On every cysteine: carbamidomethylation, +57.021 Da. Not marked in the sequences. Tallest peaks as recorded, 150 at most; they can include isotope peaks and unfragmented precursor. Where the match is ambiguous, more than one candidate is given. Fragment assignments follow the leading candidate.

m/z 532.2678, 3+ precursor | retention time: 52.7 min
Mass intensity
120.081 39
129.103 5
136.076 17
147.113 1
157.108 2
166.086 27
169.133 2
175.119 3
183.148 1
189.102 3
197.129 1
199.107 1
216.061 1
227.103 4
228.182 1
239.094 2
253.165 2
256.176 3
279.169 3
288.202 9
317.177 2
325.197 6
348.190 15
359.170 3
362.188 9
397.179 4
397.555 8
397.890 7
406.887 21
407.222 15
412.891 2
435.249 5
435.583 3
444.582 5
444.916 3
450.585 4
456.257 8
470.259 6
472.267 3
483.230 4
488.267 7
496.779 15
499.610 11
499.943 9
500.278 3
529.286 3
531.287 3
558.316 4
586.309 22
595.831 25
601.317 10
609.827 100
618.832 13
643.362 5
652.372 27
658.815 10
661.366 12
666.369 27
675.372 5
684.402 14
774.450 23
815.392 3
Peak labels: 166.086 is y1 +F, 279.169 is y2 +L, 661.366 is y5 +RPE, 774.450 is y6 +L, 456.257 is y7^2 +H, 256.176 is b2 +RV, 658.815 is b11^2, 120.081 is b2-17^2, 325.197 is b3-98, 472.267 is b4-98, 529.286 is b5-98, 586.309 is b6-98, 362.188 is b7-98^2, 496.779 is b9-98^2, 609.827 is b11-98^2, 666.369 is b12-98^2, 228.182 is a2, 499.610 is p-98^3, 199.107 is internal-PE-28, 227.103 is internal-PE, 499.943 is p-98^3 isotope, 500.278 is p-98^3 2nd isotope
Candidates: {"RVS[+79.9663]FGGHLRPELF": "99%"}
PTMs: phosphorylation on S3 | Formula: C70H108N21O20P | Calculated mass: 1593.7817 Da | Share of listed intensity explained: 56% | Bond coverage: 6 of 12 | Neutral mass: 1593.782 Da | Cleavage: one end was not made by the enzyme

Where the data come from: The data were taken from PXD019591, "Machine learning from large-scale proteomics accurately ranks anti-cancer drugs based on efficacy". The sample comes from Homo sapiens. Experimental condition: material: cancer cell line. Proteins were subjected to digestion with trypsin. Instrument used: Q Exactive Plus.